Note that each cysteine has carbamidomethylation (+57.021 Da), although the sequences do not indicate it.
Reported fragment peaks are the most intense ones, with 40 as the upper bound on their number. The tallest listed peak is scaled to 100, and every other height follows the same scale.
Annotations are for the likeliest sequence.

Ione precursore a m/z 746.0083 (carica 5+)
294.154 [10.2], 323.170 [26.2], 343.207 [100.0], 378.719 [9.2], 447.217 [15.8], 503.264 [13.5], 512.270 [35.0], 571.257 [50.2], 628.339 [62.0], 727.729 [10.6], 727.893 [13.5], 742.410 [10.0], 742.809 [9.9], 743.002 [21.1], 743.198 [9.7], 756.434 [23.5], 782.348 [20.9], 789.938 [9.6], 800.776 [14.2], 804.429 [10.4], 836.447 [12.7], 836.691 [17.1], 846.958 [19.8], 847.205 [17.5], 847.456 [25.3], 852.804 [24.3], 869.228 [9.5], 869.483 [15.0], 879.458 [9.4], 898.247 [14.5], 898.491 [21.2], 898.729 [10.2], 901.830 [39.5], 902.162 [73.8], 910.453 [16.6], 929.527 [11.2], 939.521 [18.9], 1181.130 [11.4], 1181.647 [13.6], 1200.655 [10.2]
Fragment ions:
343.207  y3 +PAR
628.339  y6 +GLD
756.434  y7 +K
378.719  y7²⁺
1200.655  y22²⁺
800.776  y22³⁺
852.804  y24³⁺ +GV
901.830  y25³⁺ +F
939.521  y26³⁺ +I
294.154  b3 +HGV
571.257  b5 +YN
782.348  b7 +PN
910.453  b8 +K
512.270  b9²⁺ +I
804.429  b22³⁺
447.217  b8-NH3²⁺
503.264  b9-H2O²⁺
742.410  precursor-H2O⁵⁺
902.162  y25³⁺ M+1
Interpretation: HGVYNPNKIFGVTTLDIVRANTFVAELKGLDPAR, 90%
Formula: C169H269N47O48
Calculated monoisotopic mass: 3725.0053 Da
Precursor mass error: -0.1 ppm
Share of listed intensity explained: 64%
Backbone bonds with an ion: 11 of 33
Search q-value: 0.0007
Residues the ladder does not order: H1-V3, Y4-N5, P6-N7, G11-V12, T13-T22, F23-L27, G29-D31, P32-R34

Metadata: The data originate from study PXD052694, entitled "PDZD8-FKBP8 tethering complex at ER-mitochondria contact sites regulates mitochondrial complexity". Organism: Mus musculus. Recorded for this sample: strain: Neuro2a; material: cells; genotype: Pdzd8-V5-TurboID knock-in; treatment: biotin; dose: 50 µM; time: 30 min; medium: DMEM complete; extract: streptavidin-enriched biotinylated peptides. The peptides come from proteins digested with trypsin. Which instrument? Q Exactive.